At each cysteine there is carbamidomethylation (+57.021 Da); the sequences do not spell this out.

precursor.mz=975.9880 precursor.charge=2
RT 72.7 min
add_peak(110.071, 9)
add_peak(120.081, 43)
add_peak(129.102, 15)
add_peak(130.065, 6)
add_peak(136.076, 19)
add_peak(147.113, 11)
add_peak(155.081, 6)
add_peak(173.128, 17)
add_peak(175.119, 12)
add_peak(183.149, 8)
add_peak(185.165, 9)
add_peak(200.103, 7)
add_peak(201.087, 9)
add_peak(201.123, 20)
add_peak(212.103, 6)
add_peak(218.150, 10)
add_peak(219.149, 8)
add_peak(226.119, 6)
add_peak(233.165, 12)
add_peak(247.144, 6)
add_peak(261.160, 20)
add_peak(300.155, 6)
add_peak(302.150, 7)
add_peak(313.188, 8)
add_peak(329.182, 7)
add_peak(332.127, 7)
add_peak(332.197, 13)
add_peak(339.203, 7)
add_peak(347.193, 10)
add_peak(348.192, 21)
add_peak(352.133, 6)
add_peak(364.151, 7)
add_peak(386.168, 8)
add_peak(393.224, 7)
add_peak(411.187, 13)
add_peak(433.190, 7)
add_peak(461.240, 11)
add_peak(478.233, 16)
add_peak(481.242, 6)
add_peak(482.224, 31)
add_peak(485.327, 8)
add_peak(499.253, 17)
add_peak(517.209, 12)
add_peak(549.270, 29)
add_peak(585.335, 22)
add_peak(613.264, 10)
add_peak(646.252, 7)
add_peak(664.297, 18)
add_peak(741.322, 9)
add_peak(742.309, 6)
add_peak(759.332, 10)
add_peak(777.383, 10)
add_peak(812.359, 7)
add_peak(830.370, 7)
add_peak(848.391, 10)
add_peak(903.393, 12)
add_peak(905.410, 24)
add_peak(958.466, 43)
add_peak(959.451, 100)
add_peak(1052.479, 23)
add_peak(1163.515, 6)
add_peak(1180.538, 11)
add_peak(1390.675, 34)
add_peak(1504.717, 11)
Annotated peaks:
175.119 y1+ +R
393.224 y3+ +FA
848.391 y7+
905.410 y8+ +G
1052.479 y9+ +F
1180.538 y10+ +Q
1390.675 y12+ +PL
1504.717 y13+ +N
201.123 b2+ +SI
348.192 b3+ +F
1163.515 y10-NH3+
173.128 a2+
302.150 int. FGP
339.203 int. PLQ
120.081 imm(F)
Proposed sequence: SIFVNPLQFGPNEDFAR (confidence 99%)
Calculated monoisotopic mass: 1949.9636 Da | Mass error: -1.1 ppm | Precursor neutral mass: 1949.961 Da

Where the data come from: Proteolytic enzyme: trypsin. Tandem mass spectra were obtained on Orbitrap Exploris 480 by means of HCD fragmentation.